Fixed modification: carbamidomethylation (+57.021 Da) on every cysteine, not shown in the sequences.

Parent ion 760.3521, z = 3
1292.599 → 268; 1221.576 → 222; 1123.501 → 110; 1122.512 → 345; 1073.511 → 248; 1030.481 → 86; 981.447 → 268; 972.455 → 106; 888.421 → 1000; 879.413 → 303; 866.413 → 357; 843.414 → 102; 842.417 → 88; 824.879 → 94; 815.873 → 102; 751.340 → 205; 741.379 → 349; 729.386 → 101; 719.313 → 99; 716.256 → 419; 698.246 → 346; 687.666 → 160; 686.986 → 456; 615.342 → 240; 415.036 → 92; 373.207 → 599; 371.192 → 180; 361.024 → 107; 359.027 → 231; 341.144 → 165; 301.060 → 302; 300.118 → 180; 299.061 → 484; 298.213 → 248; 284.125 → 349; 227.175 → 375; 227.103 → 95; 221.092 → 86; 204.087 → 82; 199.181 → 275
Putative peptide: YGPGEPSPVSETVVTPEAAPEK with a calcium ion in place of two protons (+37.947 Da); the site is not settled [0.40]; or none of these [0.60]
Peak labels:
1292.599 → 268 ?; 1221.576 → 222 ?; 1123.501 → 110 ?; 1122.512 → 345 ?; 1073.511 → 248 ?; 1030.481 → 86 ?; 981.447 → 268 y19^2; 972.455 → 106 y19-H2O^2; 888.421 → 1000 y17^2; 879.413 → 303 y17-H2O^2; 866.413 → 357 ?; 843.414 → 102 ?; 842.417 → 88 y8; 824.879 → 94 ?; 815.873 → 102 ?; 751.340 → 205 ?; 741.379 → 349 y7; 729.386 → 101 ?; 719.313 → 99 ?; 716.256 → 419 ?; 698.246 → 346 ?; 687.666 → 160 ?; 686.986 → 456 y20^3; 615.342 → 240 ?; 415.036 → 92 ?; 373.207 → 599 y3; 371.192 → 180 y7^2; 361.024 → 107 ?; 359.027 → 231 ?; 341.144 → 165 internal GPGE; 301.060 → 302 ?; 300.118 → 180 ?; 299.061 → 484 ?; 298.213 → 248 ?; 284.125 → 349 internal PGE; 227.175 → 375 ?; 227.103 → 95 ?; 221.092 → 86 b2; 204.087 → 82 ?; 199.181 → 275 ?

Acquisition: Sample from Mus musculus. Sample conditions: medium: heavy lysine (13C6-lysine) diet. Enzyme: trypsin. Mass spectrometer: Q Exactive. Fragmentation method: HCD.